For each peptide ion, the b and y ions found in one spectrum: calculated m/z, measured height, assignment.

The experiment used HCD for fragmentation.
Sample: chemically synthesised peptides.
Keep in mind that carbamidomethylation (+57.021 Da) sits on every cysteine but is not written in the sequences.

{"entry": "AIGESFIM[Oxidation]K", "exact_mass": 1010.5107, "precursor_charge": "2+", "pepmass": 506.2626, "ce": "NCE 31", "MZ": [147.113, 185.128, 242.150, 294.148, 371.193, 407.232, 414.202, 470.744, 554.301, 641.333, 770.375, 827.397, 940.481], "i": [3, 30, 7, 25, 1, 10, 1, 3, 6, 20, 6, 100, 2], "label": ["y1", "b2", "b3", "y2", "b4", "y3", "y7++", "y8++", "y4", "y5", "y6", "y7", "y8"]}

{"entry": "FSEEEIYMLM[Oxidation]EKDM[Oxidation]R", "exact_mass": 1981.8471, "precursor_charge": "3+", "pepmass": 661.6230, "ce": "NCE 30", "MZ": [175.119, 235.108, 322.154, 364.150, 421.181, 437.181, 477.723, 493.193, 543.243, 565.276, 624.775, 681.317, 694.319, 745.838, 810.359, 841.354, 874.881, 918.397, 954.438, 1085.479, 1248.542], "i": [18, 70, 65, 8, 7, 8, 21, 7, 28, 10, 100, 52, 25, 34, 55, 29, 52, 74, 32, 19, 22], "label": ["y1", "b2", "y2", "b3", "y6++", "y3", "y7++", "b4", "y8++", "y4", "y9++", "y10++", "y5", "y11++", "y12++", "y6", "y13++", "y14++", "y7", "y8", "y9"]}

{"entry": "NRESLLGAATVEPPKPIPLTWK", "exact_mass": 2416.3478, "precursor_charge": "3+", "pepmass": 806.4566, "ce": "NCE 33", "MZ": [147.113, 333.192, 385.711, 421.230, 434.240, 456.749, 491.808, 507.272, 540.334, 547.324, 588.861, 600.310, 621.328, 644.377, 713.394, 770.416, 841.453, 854.513, 887.497, 912.490, 982.608, 1013.537, 1079.661, 1112.606, 1176.714, 1241.648, 1305.757], "i": [21, 30, 8, 22, 12, 17, 5, 23, 4, 3, 100, 9, 3, 48, 19, 15, 24, 36, 9, 24, 5, 24, 20, 20, 56, 81, 5], "label": ["y1", "y2", "b7++", "b8++", "y3", "b9++", "y8++", "b10++", "y9++", "y4", "y10++", "b5", "b12++", "y5", "b6", "b7", "b8", "y7", "b17++", "b9", "y8", "b10", "y9", "b11", "y10", "b12", "y11"]}

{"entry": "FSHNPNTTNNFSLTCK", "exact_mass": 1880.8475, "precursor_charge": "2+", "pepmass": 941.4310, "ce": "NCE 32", "MZ": [147.113, 307.143, 372.167, 408.191, 486.210, 521.275, 608.307, 755.376, 824.381, 869.419, 983.461, 1084.509, 1185.557, 1274.555, 1361.587, 1396.653, 1510.695], "i": [10, 29, 57, 25, 55, 12, 18, 16, 15, 6, 12, 11, 18, 7, 7, 100, 18], "label": ["y1", "y2", "b3", "y3", "b4", "y4", "y5", "y6", "y14++", "y7", "y8", "y9", "y10", "b11", "b12", "y12", "y13"]}

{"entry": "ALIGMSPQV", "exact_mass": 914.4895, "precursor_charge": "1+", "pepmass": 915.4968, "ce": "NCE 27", "MZ": [185.128, 246.145, 298.213, 343.198, 355.234, 430.230, 486.274, 561.270, 573.307, 618.292, 670.359, 731.376, 798.418, 844.460], "i": [2, 4, 2, 100, 4, 31, 5, 2, 16, 5, 2, 11, 4, 1], "label": ["b2", "y2", "b3", "y3", "b4", "y4", "b5", "y5", "b6", "y6", "b7", "y7", "b8", "y8"]}

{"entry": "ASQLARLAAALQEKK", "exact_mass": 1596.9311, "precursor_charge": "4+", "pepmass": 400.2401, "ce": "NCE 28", "MZ": [138.108, 147.113, 159.076, 266.658, 275.208, 287.135, 314.182, 323.200, 358.719, 370.724, 376.568, 394.237, 400.247, 404.250, 406.243, 429.756, 437.942, 441.761, 477.280, 480.628, 486.298, 509.639, 532.309, 564.348, 599.867, 627.357, 645.393, 656.409, 716.430, 720.438, 740.441, 787.467, 811.478, 858.504, 882.516, 953.553, 971.588], "i": [2, 21, 29, 4, 31, 4, 2, 17, 16, 5, 4, 16, 26, 18, 8, 4, 42, 6, 1, 11, 4, 22, 37, 6, 52, 3, 30, 100, 21, 3, 4, 16, 5, 4, 7, 2, 1], "label": ["y2++", "y1", "b2", "y4++", "y2", "b3", "b6++", "y5++", "y6++", "b7++", "y10+++", "y7++", "y11+++", "y3", "b8++", "y8++", "y12+++", "b9++", "b10++", "y13+++", "y9++", "y14+++", "y4", "y10++", "y11++", "b6", "y5", "y12++", "y6", "y13++", "b7", "y7", "b8", "y8", "b9", "b10", "y9"]}

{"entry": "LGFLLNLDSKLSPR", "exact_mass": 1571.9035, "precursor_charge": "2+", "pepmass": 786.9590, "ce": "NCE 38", "MZ": [171.113, 175.119, 272.172, 318.181, 359.204, 401.725, 431.265, 458.267, 472.288, 515.288, 544.349, 571.830, 600.383, 628.372, 658.392, 687.415, 701.906, 730.417, 771.476, 802.442, 915.526, 1029.569, 1101.630, 1142.653, 1214.714, 1255.737, 1402.805, 1459.827], "i": [10, 9, 19, 100, 23, 2, 14, 3, 18, 7, 2, 7, 9, 3, 2, 68, 1, 2, 1, 45, 33, 81, 1, 56, 1, 12, 2, 2], "label": ["b2", "y1", "y2", "b3", "y3", "y7++", "b4", "y8++", "y4", "y9++", "b5", "y10++", "y5", "y11++", "b6", "y6", "y12++", "y13++", "b7", "y7", "y8", "y9", "b10", "y10", "b11", "y11", "y12", "y13"]}

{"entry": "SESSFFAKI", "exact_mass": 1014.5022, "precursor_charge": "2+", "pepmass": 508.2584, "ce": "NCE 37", "MZ": [132.102, 217.082, 260.197, 331.234, 478.302, 625.371, 712.403, 799.435], "i": [21, 100, 59, 21, 19, 9, 6, 24], "label": ["y1", "b2", "y2", "y3", "y4", "y5", "y6", "y7"]}